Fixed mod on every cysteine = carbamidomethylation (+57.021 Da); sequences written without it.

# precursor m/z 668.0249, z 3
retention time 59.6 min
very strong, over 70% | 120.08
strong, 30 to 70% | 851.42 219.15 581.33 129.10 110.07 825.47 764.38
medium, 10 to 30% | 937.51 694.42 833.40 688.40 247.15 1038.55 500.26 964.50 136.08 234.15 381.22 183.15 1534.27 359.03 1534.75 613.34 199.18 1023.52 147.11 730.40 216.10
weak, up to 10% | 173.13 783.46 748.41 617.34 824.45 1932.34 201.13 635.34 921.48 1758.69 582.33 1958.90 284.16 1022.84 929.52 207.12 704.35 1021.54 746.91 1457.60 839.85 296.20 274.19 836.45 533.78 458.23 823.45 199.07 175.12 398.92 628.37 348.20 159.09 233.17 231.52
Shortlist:
1. FVKM[Oxidation]LESITNELSLFSK - very strong
Elemental formula: C91H148N20O28S | Monoisotopic mass: 2001.0493 Da | Precursor error: +1.8 ppm | Matched intensity: 41% | Species: Homo sapiens | Measured neutral mass: 2001.053 Da | Residues whose order the peaks leave open: F1-V2, K3-I8, S13-L14
Assignments: 120.08 = immonium F; 129.10 = y1-H2O; 147.11 = y1; 173.13 = int(SI-CO); 201.13 = int(SI); 216.10 = int(TN); 219.15 = a2; 234.15 = y2; 247.15 = b2; 381.22 = y3; 581.33 = y5; 694.42 = y6; 823.45 = y7; 937.51 = y8; 1038.55 = y9

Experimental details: Organism(s): Homo sapiens. For these spectra the fragmentation method was HCD.